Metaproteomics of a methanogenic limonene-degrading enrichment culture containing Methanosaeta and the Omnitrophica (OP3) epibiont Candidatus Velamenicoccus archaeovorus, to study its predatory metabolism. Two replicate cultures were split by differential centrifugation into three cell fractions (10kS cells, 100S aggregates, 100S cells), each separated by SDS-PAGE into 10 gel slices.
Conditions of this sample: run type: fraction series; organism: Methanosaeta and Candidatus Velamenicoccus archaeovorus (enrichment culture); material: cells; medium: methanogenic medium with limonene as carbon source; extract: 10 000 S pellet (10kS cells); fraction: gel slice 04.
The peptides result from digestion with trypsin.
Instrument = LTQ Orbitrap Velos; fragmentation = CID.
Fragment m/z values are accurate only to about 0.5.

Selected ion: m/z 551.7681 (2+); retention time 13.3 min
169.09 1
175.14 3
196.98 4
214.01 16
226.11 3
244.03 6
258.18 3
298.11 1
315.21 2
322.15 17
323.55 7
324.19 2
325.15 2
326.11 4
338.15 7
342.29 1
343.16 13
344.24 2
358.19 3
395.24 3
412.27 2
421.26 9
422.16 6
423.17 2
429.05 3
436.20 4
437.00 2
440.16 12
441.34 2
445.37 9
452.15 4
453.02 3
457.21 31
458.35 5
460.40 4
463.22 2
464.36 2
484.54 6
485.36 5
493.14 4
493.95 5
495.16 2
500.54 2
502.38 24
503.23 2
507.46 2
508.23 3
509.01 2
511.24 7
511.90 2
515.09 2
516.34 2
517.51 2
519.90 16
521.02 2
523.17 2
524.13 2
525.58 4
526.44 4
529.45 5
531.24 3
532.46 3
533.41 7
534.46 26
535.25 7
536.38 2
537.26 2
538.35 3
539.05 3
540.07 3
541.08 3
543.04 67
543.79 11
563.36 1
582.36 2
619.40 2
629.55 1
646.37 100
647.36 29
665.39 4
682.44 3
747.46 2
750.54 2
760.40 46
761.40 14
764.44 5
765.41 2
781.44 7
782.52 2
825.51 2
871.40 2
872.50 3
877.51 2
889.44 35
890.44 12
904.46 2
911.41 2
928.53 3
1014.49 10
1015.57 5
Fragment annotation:
175.14  y1+
214.01  b2+
322.15  y2+
326.11  b3-NH3+
343.16  b3+
421.26  y3+
440.16  b4-NH3+
441.34  b4-NH3+ 13C
445.37  y7++
457.21  b4+
458.35  b4+ 13C
502.38  y8++
531.24  y4-H2O+
543.04  precursor-H2O++
646.37  y5+
647.36  y5+ 13C
665.39  b6-NH3+
682.44  b6+
760.40  y6+
761.40  y6+ 13C
764.44  b7-NH3+
765.41  b7-NH3+ 13C
781.44  b7+
782.52  b7+ 13C
872.50  y7-NH3+
889.44  y7+
890.44  y7+ 13C
911.41  b8-NH3+
928.53  b8+
Likeliest peptide: VNENPQVM[+15.9949]R (confidence 99%)
Modified residues: oxidation on M8
Chemical formula: C44H75N15O16S
Precursor error: -1.9 ppm
Explained intensity: 65%
Bonds covered: 7 of 8
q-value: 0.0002
Neutral mass: 1101.522 Da
Order taken from the database: P5-Q6